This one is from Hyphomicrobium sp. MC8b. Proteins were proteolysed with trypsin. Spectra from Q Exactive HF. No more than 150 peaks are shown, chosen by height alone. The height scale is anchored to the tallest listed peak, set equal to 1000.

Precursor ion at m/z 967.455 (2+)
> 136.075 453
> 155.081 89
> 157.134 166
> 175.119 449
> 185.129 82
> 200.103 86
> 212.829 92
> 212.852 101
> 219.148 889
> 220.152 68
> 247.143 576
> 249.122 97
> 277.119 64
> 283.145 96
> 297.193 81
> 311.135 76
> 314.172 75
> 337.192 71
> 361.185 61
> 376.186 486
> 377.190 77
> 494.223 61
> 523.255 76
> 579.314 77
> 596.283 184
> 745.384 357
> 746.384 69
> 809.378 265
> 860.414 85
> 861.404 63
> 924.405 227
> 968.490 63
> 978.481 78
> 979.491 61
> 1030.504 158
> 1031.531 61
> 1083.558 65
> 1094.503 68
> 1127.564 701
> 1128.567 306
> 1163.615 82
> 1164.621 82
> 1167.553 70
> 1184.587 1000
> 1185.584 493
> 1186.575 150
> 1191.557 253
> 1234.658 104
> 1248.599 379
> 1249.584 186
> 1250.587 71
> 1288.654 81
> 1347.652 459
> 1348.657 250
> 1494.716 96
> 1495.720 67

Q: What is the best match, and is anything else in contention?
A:
#1 FVEFYGPGLDSM[+15.9949]TLADR (confidence 99%)

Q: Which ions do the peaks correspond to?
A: 136.08 [imm Y], 155.08 [internal GP], 157.13 [internal LA-28], 175.12 [y1], 185.13 [internal LA], 219.15 [a2], 220.15 [a2 iso1], 247.14 [b2], 249.12 [internal EF-28], 277.12 [internal EF], 283.15 [internal FY-28], 311.14 [internal FY], 361.19 [y3], 376.19 [b3], 377.19 [b3 iso1], 523.26 [b4], 596.28 [y11(2+)], 745.38 [y7-64], 746.38 [y7-64 iso1], 809.38 [y7], 860.41 [y8-64], 924.41 [y8], 1094.50 [y10], 1127.56 [y11-64], 1128.57 [y11-64 iso1], 1184.59 [y12-64], 1185.58 [y12-64 iso1], 1191.56 [y11], 1248.60 [y12], 1347.65 [y13-64], 1348.66 [y13-64 iso1], 1494.72 [y14-64], 1495.72 [y14-64 iso1]

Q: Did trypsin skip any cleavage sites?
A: No missed cleavages.

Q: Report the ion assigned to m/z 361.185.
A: The peak at m/z 361.185 is the ion y3, which here means the last 3 residues (ADR), charge 1+.